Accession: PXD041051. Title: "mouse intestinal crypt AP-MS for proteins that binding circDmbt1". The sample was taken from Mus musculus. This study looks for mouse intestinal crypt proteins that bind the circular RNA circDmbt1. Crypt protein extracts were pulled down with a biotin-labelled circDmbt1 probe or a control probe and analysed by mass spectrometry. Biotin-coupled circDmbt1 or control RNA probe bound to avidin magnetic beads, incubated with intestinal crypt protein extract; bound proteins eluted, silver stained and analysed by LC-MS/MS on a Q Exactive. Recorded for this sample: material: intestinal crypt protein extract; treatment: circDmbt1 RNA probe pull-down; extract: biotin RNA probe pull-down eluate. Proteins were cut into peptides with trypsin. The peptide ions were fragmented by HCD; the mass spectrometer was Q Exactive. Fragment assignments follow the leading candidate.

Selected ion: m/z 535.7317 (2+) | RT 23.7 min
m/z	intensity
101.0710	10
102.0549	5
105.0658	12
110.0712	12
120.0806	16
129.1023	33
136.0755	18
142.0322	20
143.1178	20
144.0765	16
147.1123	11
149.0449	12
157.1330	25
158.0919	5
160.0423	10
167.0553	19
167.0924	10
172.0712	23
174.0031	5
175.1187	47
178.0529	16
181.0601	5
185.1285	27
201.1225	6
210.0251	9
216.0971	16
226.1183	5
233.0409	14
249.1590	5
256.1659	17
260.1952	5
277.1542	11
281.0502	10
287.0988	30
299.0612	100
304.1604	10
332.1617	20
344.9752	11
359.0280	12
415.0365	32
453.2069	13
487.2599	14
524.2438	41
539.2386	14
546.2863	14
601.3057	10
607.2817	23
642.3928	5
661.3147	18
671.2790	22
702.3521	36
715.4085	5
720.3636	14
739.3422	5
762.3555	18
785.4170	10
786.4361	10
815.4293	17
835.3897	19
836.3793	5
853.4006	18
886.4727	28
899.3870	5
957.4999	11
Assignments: 175.1187 (y(1) +R), 453.2069 (y(3) +YD), 524.2438 (y(4) +A), 671.2790 (y(5) +M[Oxidation]), 899.3870 (y(7) +DL), 172.0712 (b(2) +[Carbamidomethyl]-GG), 287.0988 (b(3) +D), 158.0919 (y(1)-NH3), 607.2817 (y(5)-CH4SO), 720.3636 (y(6)-CH4SO), 835.3897 (y(7)-CH4SO), 144.0765 (a(2)), 332.1617 (internal LM[Oxidation]A), 136.0755 (Imm-Y)
Sequence: [Carbamidomethyl]-GGDLM[Oxidation]AYDR
Confidence in the match: moderate, 70%
Close rivals: something unlisted [very weak, 30%]